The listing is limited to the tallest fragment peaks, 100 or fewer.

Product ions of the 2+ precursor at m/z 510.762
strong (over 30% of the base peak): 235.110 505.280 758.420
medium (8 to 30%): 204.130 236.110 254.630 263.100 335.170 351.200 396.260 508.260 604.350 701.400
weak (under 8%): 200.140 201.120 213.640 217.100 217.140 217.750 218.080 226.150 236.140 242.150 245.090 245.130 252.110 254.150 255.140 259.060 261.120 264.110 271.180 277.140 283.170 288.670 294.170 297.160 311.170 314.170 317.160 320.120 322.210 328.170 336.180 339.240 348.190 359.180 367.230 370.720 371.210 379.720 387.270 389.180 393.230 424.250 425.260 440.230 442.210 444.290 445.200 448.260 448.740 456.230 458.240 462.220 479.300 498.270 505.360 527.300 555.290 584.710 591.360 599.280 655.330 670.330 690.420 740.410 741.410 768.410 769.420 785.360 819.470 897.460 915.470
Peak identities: 335.170 = y3 +MGK, 448.260 = y4 +I, 505.280 = y5 +G, 604.350 = y6 +V, 701.400 = y7 +P, 351.200 = y7 2+, 758.420 = y8 +G, 379.720 = y8 2+, 263.100 = b2 +DF, 320.120 = b3 +G, 294.170 = y6-NH3 2+, 741.410 = y8-NH3, 245.090 = b2-H2O, 235.110 = a2, 245.130 = IM internal, 254.150 = GPV internal, 311.170 = GPVG internal, 367.230 = PVGI internal, 498.270 = PVGIM internal, 555.290 = PVGIMG internal
Top candidate: DFGPVGIMGK (firm)
Chemical formula: C46H73N11O13S
Calculated mass: 1019.5110 Da
Matched intensity: 60%
Bonds covered: 6 of 9
Measured neutral mass: 1019.509 Da

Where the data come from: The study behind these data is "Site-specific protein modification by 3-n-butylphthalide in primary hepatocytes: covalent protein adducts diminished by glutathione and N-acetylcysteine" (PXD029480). Species of origin: Rattus norvegicus. Digestion enzyme: trypsin. Acquired on Q Exactive HF-X.